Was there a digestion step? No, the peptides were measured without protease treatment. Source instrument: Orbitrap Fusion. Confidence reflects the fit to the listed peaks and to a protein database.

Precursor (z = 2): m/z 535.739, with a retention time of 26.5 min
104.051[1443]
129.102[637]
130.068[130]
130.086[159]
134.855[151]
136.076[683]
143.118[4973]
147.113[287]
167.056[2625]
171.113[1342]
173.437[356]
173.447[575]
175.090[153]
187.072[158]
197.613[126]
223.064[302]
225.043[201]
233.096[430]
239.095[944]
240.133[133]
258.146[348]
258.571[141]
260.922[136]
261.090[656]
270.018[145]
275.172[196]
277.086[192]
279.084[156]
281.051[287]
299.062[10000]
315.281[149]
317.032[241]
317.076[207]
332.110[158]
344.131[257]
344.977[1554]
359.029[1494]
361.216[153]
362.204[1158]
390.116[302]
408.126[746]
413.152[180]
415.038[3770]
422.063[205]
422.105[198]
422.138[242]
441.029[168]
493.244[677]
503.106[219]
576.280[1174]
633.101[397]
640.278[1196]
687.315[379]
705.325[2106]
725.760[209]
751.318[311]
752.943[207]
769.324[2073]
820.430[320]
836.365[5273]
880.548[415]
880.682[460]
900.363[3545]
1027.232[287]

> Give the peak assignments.
104.051 -> M immonium, 129.102 -> y1-H2O, 130.086 -> y1-NH3, 143.118 -> a2, 147.113 -> y1, 171.113 -> b2, 258.146 -> y2-NH3, 275.172 -> y2, 362.204 -> y3, 390.116 -> internal MEM(ox)-H2O, 408.126 -> internal MEM(ox), 493.244 -> y4, 576.280 -> y5-CH4SO, 640.278 -> y5, 705.325 -> y6-CH4SO, 751.318 -> y6-H2O, 769.324 -> y6, 836.365 -> y7-CH4SO, 900.363 -> y7

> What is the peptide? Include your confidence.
{"AVMEM(ox)MSQK": 0.98}

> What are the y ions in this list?
y1, y2, y3, y4, y5, y6 and y7.